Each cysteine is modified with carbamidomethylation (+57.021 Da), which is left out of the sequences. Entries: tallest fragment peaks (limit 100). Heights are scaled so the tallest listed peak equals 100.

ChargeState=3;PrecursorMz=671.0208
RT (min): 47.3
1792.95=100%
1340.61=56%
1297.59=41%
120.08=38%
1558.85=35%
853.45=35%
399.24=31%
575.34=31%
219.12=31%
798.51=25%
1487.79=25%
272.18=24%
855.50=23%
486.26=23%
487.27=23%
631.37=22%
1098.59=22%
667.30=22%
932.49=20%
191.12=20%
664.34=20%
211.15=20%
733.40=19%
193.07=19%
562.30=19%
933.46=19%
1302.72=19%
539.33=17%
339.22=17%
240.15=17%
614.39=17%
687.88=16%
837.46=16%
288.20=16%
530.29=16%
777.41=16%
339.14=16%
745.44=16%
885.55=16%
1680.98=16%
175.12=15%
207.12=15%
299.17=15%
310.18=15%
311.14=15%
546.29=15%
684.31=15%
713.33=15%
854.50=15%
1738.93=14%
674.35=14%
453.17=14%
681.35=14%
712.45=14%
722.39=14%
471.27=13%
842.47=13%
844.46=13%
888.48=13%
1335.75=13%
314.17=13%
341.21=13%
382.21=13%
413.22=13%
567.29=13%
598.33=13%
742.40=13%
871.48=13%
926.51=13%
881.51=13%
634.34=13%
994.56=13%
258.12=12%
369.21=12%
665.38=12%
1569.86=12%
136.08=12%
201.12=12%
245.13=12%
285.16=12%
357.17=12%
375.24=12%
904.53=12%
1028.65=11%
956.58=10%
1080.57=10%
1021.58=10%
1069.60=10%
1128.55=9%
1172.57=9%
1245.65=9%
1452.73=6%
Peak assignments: Imm-F = 120.08; y1 = 175.12; a2 = 191.12; b2 = 219.12; y2 = 272.18; y8(2+) = 487.27; y4 = 575.34; y15-H2O(2+) = 844.46; y15(2+) = 853.45; y17(2+) = 932.49; y11 = 1302.72; y13 = 1487.79; y14 = 1558.85; y16 = 1792.95
Best match: FASFANALDTVLADFRPR (strong)
PTMs: none
Backbone bonds with an ion: 10 of 17
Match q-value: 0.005
Order not fixed by the main ion series: N6-A7, L8-T10, V11-D14, F15-R16

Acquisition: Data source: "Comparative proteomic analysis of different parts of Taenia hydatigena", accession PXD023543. Organism of origin: Taenia hydatigena. The peptides come from proteins digested with trypsin. Measurements were performed with TripleTOF 5600 as the instrument.